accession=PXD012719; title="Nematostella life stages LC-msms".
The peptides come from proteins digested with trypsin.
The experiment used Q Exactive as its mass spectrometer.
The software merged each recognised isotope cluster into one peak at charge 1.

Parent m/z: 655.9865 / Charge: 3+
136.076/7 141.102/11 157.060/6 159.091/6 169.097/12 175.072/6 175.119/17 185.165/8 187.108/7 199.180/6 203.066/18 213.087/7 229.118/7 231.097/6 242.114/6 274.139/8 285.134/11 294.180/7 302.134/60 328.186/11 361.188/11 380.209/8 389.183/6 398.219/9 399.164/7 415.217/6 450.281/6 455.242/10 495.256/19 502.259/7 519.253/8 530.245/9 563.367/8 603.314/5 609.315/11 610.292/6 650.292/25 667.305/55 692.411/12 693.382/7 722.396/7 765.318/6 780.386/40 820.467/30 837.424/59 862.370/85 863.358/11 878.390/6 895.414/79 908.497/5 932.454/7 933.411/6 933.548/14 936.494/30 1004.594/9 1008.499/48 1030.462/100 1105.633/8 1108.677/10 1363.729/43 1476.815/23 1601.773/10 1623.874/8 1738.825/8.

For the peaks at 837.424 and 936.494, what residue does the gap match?
The spacing comes out at 99.070. That corresponds to valine (V), residue mass 99.068.

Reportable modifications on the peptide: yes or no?
No, none to report.

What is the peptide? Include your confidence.
1. HFIGPGLDVPAPDMGTGER (0.99)

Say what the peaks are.
1030.462 -> y10 | 862.370 -> y8 | 837.424 -> b8 | 936.494 -> b9 | 650.292 -> y6 | 175.119 -> y1 | 328.186 -> int(LDV) | 361.188 -> y3 | 285.134 -> b2 | 609.315 -> b6 | 455.242 -> b4 | 398.219 -> b3 | 519.253 -> y5 | 380.209 -> b3-H2O | 722.396 -> b7 | 765.318 -> y7 | 933.411 -> y9 | 908.497 -> a9

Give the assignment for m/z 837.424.
m/z 837.424 is assigned as b8, that is, the first 8 residues (HFIGPGLD), charge 1+.

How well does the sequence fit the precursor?
Against the calculated m/z of 655.9878, the error is -1.9 ppm.